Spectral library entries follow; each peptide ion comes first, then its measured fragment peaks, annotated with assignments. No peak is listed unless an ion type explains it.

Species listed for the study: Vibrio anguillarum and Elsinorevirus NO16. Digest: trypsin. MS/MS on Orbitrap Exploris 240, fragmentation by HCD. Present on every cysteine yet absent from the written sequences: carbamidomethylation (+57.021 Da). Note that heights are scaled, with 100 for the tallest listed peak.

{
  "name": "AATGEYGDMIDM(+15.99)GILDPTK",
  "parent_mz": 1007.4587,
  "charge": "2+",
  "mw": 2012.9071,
  "peak_mz": [102.0551, 115.0868, 129.1025, 130.0865, 131.0813, 136.0757, 141.0659, 143.0813, 147.1125, 159.0763, 171.1125, 173.0921, 187.0707, 199.1068, 226.1196, 230.1509, 244.1286, 248.1603, 270.1082, 283.1399, 288.1187, 293.1145, 301.1507, 314.1353, 318.1482, 320.0909, 326.1703, 327.2034, 336.1177, 345.2131, 350.1352, 359.1574, 402.1990, 412.1823, 427.2211, 430.1944, 433.1746, 442.2325, 460.2401, 467.1592, 573.3248, 575.2481, 632.2732, 743.4305, 747.3011, 826.4665, 878.3440, 890.4700, 896.3459, 941.4891, 1005.4864, 1054.5819, 1118.5842, 1249.6185, 1300.6450, 1357.6649, 1364.6301, 1421.6724, 1520.7261, 1584.7327],
  "abundance": [6, 8, 9, 7, 4, 24, 4, 14, 17, 20, 9, 5, 12, 14, 6, 3, 10, 15, 6, 13, 32, 4, 7, 8, 4, 6, 6, 8, 14, 100, 7, 12, 7, 15, 3, 13, 9, 4, 28, 5, 21, 6, 4, 18, 4, 14, 3, 13, 3, 24, 28, 15, 11, 13, 8, 27, 7, 17, 16, 7],
  "label": ["E immonium", "a2+", "y1-H2O+", "y1-NH3+", "internal TG-CO", "Y immonium", "internal TG-H2O", "b2+", "y1+", "internal TG", "internal GI", "internal AT", "internal GE", "internal PT", "b3-H2O+", "y2-H2O+", "b3+", "y2+", "internal TGE-H2O", "b4-H2O+", "internal TGE", "internal EY", "b4+", "internal DPT", "internal M(+15.99)GI", "internal DM(+15.99)G", "internal LDP", "y3-H2O+", "internal YGD", "y3+", "internal GEY", "internal ATGE", "a5+", "b5-H2O+", "internal LDPT", "b5+", "internal IDM(+15.99)G", "y4-H2O+", "y4+", "internal YGDM", "y5+", "b6-H2O+", "b7-H2O+", "y7+", "b8-H2O+", "y8-CH4SO+", "b9-H2O+", "y8+", "b9+", "y9-CH4SO+", "y9+", "y10-CH4SO+", "y10+", "y11+", "y12-CH4SO+", "y13-CH4SO+", "y12+", "y13+", "y14-CH4SO+", "y14+"]
}
Match probability: 0.99

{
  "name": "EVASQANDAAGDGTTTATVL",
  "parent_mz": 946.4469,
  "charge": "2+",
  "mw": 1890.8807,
  "peak_mz": [101.0706, 131.0816, 141.0662, 145.0975, 155.0819, 159.0764, 173.0918, 175.1078, 185.0922, 198.0875, 201.1232, 203.1033, 211.1091, 216.0982, 229.1179, 230.0760, 231.1704, 256.1292, 269.1250, 274.1385, 282.1445, 287.1340, 300.1555, 301.1142, 331.1253, 358.1729, 369.1783, 372.1509, 386.2037, 387.1890, 429.1736, 497.2368, 515.2468, 568.2721, 586.2737, 700.3225, 797.3438, 798.3215, 815.3536, 868.3696, 869.3620, 886.3855, 939.4047, 940.3955, 957.4189, 1014.4498, 1111.4741, 1112.4586, 1129.4708, 1269.5336],
  "abundance": [20, 12, 9, 14, 12, 15, 21, 7, 25, 10, 100, 17, 17, 33, 65, 8, 41, 60, 14, 11, 46, 34, 34, 13, 8, 13, 24, 12, 11, 13, 8, 39, 27, 35, 29, 12, 10, 7, 22, 25, 18, 31, 23, 18, 40, 8, 8, 8, 19, 10],
  "label": ["Q immonium", "internal AS-CO", "internal AS-H2O", "internal TA-CO", "internal TA-H2O", "internal AS", "internal TA", "internal TT-CO", "internal TT-H2O", "internal SQ-H2O", "a2+", "internal TT", "b2-H2O+", "internal SQ", "b2+", "internal ND", "y2+", "internal TTA-H2O", "internal ASQ-H2O", "internal TTA", "b3-H2O+", "internal ASQ", "b3+", "internal AND", "internal GDGT", "internal ASQA", "b4-H2O+", "internal ANDA", "internal VASQ", "b4+", "internal QAND", "b5-H2O+", "b5+", "b6-H2O+", "b6+", "b7+", "b8-H2O+", "b8-NH3+", "b8+", "b9-H2O+", "b9-NH3+", "b9+", "b10-H2O+", "b10-NH3+", "b10+", "b11+", "b12-H2O+", "b12-NH3+", "b12+", "b14-H2O+"]
}
Match probability: 0.99